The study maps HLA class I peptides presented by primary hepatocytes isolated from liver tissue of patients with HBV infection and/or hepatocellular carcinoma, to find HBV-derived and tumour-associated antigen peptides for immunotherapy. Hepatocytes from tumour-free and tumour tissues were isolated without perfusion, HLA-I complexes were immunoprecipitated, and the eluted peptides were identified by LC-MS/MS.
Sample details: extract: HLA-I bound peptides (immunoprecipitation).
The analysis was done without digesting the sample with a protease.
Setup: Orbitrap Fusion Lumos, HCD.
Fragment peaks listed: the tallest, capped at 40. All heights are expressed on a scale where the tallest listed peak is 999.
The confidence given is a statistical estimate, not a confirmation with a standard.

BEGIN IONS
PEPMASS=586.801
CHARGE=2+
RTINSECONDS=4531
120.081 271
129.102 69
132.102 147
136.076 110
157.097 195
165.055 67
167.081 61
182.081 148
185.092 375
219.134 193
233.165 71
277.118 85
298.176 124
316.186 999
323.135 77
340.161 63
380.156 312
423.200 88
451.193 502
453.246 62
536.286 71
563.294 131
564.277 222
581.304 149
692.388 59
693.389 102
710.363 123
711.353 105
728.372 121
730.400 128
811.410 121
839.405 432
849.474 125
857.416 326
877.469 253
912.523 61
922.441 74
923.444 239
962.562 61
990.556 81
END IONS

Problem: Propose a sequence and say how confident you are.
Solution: {"QPNGAIFEPSL": 0.99}

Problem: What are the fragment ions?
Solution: 316.186: y3 | 451.193: b5-NH3 | 839.405: b8-H2O | 185.092: PS internal | 857.416: b8 | 380.156: b4-NH3 | 120.081: imm F | 564.277: b6-NH3 | 157.097: PS-CO internal | 219.134: y2 | 581.304: b6 | 132.102: y1 | 563.294: b6-H2O | 298.176: y3-H2O | 710.363: b7-H2O | 728.372: b7 | 277.118: FE internal | 323.135: b3-NH3 | 340.161: b3 | 453.246: PNGAI internal | 167.081: PS-H2O internal

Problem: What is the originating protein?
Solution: Platelet glycoprotein 4 (CD36, P16671), residues 116 to 126.